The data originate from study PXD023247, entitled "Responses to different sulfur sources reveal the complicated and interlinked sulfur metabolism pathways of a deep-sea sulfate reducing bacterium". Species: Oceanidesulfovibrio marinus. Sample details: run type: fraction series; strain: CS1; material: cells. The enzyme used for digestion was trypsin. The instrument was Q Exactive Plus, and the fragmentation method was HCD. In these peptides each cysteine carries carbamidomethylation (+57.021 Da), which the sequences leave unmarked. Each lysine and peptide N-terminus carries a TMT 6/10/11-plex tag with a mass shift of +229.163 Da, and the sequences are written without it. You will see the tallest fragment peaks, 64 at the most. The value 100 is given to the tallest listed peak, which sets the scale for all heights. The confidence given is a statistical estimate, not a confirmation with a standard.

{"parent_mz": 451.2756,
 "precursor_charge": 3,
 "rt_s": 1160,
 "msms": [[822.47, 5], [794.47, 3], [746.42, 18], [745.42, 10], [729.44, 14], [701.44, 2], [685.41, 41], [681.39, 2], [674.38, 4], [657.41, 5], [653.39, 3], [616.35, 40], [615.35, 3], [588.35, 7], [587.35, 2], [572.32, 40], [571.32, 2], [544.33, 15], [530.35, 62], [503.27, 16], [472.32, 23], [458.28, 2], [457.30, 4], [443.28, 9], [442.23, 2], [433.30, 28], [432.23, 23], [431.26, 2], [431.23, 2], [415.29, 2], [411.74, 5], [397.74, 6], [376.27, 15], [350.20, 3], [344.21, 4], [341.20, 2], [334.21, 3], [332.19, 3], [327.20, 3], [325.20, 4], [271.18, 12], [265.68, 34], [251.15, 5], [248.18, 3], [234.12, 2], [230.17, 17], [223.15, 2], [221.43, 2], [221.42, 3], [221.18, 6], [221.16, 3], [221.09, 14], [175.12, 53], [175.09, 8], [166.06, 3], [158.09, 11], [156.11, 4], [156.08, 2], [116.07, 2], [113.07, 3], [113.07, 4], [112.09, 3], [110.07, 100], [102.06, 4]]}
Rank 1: NVELHPGK [very strong]
Error: +1.8 ppm
Share of listed intensity explained: 54%
Backbone bonds with an ion: 7 of 7
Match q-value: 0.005
From protein: Large ribosomal subunit protein uL2 (rplB, A0A6P1ZCN1)
Precursor neutral mass: 1350.805 Da
Termini: one end was not made by the enzyme
Annotation: 102.06 [immonium E], 110.07 [immonium H], 223.15 [int LH-CO], 230.17 [intact tag], 251.15 [int LH], 265.68 [y3++], 334.21 [y4++], 344.21 [b1], 376.27 [y1], 411.74 [b5++], 415.29 [a2], 433.30 [y2], 443.28 [b2], 530.35 [y3], 544.33 [a3], 572.32 [b3], 657.41 [a4], 685.41 [b4], 794.47 [a5], 822.47 [b5]